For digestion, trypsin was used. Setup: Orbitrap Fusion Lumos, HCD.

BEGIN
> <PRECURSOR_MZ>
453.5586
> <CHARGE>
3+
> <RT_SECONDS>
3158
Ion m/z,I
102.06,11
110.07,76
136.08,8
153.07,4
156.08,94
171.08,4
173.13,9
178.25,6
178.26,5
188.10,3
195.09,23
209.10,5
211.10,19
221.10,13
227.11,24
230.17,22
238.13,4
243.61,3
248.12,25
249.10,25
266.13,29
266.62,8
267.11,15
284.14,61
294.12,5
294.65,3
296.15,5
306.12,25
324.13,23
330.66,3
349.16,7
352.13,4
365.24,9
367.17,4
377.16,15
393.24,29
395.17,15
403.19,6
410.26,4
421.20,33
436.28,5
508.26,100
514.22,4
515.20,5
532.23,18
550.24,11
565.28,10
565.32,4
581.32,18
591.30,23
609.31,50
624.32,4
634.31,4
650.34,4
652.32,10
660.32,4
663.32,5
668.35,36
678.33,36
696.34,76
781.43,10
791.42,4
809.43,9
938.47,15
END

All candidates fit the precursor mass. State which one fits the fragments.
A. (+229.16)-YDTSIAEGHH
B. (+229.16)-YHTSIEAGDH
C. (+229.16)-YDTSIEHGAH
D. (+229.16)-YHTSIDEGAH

(+229.16)-YDTSIEHGAH (C). Matched b and y ions per candidate: 8 for A, 2 for B, 13 for C and 4 for D.

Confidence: high, 99%
Annotated peaks: 508.26 b2, 156.08 y1, 696.34 b4, 110.07 imm. H, 284.14 y3, 609.31 b3, 668.35 a4, 678.33 b4-18, 421.20 y4, 393.24 b1, 266.13 y3-18, 249.10 internal EH-18, 306.12 internal EHG-18, 227.11 y2, 324.13 internal EHG, 195.09 internal HG, 591.30 b3-18, 230.17 tag ion, 211.10 y4^2, 581.32 a3, 532.23 y5-18, 267.11 internal EH, 938.47 b6, 395.17 internal EHGA, 550.24 y5, 102.06 imm. E, 781.43 a5, 809.43 b5, 365.24 a1, 266.62 y5-18^2, 136.08 imm. Y, 403.19 y4-18, 209.10 y2-18, 663.32 y6, 791.42 b5-18